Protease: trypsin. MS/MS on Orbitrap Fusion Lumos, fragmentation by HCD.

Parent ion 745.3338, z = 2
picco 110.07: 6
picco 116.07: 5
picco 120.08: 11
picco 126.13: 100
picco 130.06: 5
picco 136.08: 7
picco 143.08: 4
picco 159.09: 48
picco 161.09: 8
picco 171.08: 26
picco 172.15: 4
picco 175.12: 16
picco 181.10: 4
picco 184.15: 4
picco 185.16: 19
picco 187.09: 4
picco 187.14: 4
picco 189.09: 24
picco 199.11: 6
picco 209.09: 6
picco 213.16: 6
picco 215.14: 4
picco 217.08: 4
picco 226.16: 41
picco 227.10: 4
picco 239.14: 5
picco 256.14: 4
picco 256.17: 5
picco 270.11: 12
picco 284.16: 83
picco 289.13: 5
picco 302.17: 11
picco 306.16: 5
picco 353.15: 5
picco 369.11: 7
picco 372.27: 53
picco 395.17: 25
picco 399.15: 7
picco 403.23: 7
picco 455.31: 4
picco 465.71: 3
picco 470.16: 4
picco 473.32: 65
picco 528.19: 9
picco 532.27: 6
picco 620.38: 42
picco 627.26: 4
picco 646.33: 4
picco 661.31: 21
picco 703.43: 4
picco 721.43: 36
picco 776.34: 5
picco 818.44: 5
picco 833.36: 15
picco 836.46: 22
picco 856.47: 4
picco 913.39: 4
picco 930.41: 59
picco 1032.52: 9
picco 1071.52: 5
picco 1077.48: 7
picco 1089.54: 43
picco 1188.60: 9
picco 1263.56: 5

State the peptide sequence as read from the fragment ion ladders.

Precursor (2+) at m/z 745.3338: neutral mass 1488.653 Da.

y series (read from the C-terminus; start 19.018, water plus a proton):
y1 175.12: +156.10 = R
y3 403.23: +228.11 = a gap that fits D + L/I, or E + V, or M + P (order open)
y4 532.27: +129.04 = E
y5 661.31: +129.04 = E
y6 776.34: +115.03 = D
y7 833.36: +57.02 = G
y8 930.41: +97.05 = P
y9 1077.48: +147.07 = F
y10 1263.56: +186.08 = W
From the last y ion to the intact peptide (MH+): 226.10 = a gap that fits E + P (order open)

Result: [226.10 Da]WFPGDEE[228.11 Da]R, incomplete where a mass is shown.

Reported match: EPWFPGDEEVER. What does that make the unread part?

The gap of 226.10 is EP, calculated 226.095.
The gap of 228.11 is VE, calculated 228.111.
Calculated mass 1488.652 Da; observed 1488.653 Da.

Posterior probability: 99%
Assigned peaks: y1 +R 175.12; y3 +VE 403.23; y4 +E 532.27; y5 +E 661.31; y6 +D 776.34; y7 +G 833.36; y8 +P 930.41; y8++ 465.71; y9 +F 1077.48; y10 +W 1263.56; b2 +EP 227.10; y8-NH3 913.39; b2-H2O 209.09; b3-H2O 395.17; a2 199.11; PGD internal 270.11; PGDE internal 399.15; PGDEE internal 528.19; PGDEEV internal 627.26; immonium F 120.08; immonium W 159.09